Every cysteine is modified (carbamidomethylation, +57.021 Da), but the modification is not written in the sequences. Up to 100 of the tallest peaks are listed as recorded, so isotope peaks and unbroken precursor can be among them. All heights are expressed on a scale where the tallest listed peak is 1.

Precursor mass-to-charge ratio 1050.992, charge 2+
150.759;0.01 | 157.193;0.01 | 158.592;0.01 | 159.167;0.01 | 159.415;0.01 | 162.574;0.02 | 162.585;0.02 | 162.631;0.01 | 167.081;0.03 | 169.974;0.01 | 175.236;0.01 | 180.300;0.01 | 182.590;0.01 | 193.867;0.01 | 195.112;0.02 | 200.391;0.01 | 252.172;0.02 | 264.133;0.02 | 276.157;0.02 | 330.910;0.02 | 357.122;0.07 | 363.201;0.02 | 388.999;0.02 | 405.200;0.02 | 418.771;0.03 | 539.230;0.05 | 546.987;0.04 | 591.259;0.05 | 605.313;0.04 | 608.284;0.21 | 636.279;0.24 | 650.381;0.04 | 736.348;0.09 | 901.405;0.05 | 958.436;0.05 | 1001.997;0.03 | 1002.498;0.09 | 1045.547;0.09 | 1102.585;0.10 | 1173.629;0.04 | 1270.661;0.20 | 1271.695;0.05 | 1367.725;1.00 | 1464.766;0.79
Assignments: y2 +EK at 276.16, y3 +E at 405.20, y5 +SI at 605.31, y6 +M at 736.35, y9 +PVI at 1045.55, y10 +G at 1102.59, y11 +A at 1173.63, y12 +P at 1270.66, y13 +P at 1367.73, y14 +P at 1464.77, b3 +(pyro)-QMN at 357.12, b5-H3PO4 at 539.23, b6-H3PO4 at 636.28, b9-H3PO4 at 901.41, b10-H3PO4 at 958.44, precursor-H3PO4++ at 1002.00, internal PP at 195.11, internal PPPA at 363.20
Proposed sequence: (pyro)-QMNLS(ph)PPPAGPVIMSIEEK
Est. probability: 99%
Molecular formula: C89H146N21O31PS2
Calculated monoisotopic mass: 2099.9673 Da
Matched intensity: 78%
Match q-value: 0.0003
Residues whose order the peaks leave open: Q1-N3, L4-S5, P11-I13, S15-I16, E18-K19

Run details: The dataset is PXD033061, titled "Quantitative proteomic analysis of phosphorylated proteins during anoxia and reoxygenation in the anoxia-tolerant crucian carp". Sampled organism(s): Carassius carassius. The study asks how protein phosphorylation in the brain and liver of the anoxia-tolerant crucian carp changes during anoxia and reoxygenation. Fish were kept 5 days in normoxia, 5 days in anoxia, or 5 days in anoxia followed by 1 day of reoxygenation, and phosphopeptides were quantified label-free. This deposit holds only brain runs. The sample: material: brain; extract: phosphopeptides (TiO2 enrichment). The enzyme used for digestion was trypsin. Data were collected on Q Exactive.